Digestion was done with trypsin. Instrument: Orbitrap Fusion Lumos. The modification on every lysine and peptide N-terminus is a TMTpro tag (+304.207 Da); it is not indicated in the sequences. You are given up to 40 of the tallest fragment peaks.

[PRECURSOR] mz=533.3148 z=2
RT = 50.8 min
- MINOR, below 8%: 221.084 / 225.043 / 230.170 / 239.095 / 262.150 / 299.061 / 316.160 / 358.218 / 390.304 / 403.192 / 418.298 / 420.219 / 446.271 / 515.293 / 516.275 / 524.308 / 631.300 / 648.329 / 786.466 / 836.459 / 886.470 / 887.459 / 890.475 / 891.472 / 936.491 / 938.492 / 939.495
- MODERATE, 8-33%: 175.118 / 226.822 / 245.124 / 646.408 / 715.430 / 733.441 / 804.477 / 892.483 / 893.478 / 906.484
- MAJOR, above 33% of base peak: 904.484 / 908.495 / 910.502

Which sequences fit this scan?
LDLSASR (secure, 98%)

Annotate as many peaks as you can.
175.12 = y1 | 262.15 = y2 | 420.22 = y4 | 648.33 = y6 | 418.30 = b1 | 646.41 = b3 | 733.44 = b4 | 804.48 = b5 | 245.12 = y2-NH3 | 316.16 = y3-NH3 | 403.19 = y4-NH3 | 515.29 = y5-H2O | 516.28 = y5-NH3 | 631.30 = y6-NH3 | 715.43 = b4-H2O | 786.47 = b5-H2O | 390.30 = a1 | 524.31 = p-H2O²⁺

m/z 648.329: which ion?
The signal at m/z 648.329 is annotated y6: the last 6 residues (DLSASR), charge 1+.